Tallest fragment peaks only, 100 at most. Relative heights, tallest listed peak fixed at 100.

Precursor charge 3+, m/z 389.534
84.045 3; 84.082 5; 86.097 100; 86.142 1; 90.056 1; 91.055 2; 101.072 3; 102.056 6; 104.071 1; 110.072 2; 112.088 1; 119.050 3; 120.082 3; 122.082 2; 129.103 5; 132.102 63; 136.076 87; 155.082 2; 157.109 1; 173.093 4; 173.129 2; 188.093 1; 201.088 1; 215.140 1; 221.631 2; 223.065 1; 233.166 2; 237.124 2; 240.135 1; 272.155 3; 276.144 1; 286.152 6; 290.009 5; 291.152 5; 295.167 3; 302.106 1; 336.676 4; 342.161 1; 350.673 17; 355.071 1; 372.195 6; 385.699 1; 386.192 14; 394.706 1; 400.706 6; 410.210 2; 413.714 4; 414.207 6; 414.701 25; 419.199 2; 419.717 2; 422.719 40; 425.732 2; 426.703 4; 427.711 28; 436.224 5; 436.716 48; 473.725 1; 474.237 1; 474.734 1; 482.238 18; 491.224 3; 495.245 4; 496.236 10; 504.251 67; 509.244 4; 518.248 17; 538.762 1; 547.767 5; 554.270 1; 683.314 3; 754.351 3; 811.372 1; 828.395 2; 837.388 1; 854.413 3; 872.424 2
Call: REREEATYL (confidence 0.99)
Mods: none
Formula: C49H79N15O18
Calculated monoisotopic mass: 1165.5728 Da
Intensity explained: 60%
Protein: Kinesin-like protein KIF1A (KIF1A, Q12756)
Position in protein: 651-659
Observed mass: 1165.580 Da
Residues the ladder does not order: R1-E2
Fragment annotation: 84.045 -> imm. E-H2O; 86.097 -> imm. L/I; 102.056 -> imm. E; 112.088 -> imm. R-NH3; 132.102 -> y1; 136.076 -> imm. Y; 155.082 -> int. AT-H2O; 173.093 -> int. AT; 201.088 -> int. EA; 221.631 -> b3^2+; 286.152 -> b2; 295.167 -> y2; 342.161 -> b5-NH3^2+; 350.673 -> b5^2+; 386.192 -> b6^2+; 427.711 -> b7-H2O^2+; 436.716 -> b7^2+; 509.244 -> b8-H2O^2+; 518.248 -> b8^2+; 554.270 -> b4-NH3; 683.314 -> b5-NH3; 754.351 -> b6-NH3; 854.413 -> b7-H2O; 872.424 -> b7

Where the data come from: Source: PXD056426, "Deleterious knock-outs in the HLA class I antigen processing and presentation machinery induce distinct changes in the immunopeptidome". The sample was taken from Homo sapiens. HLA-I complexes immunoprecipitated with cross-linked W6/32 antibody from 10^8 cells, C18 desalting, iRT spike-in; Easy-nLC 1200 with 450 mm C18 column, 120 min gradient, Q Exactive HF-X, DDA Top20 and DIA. No protease digestion was performed before the peptides were measured. The method of fragmentation was HCD.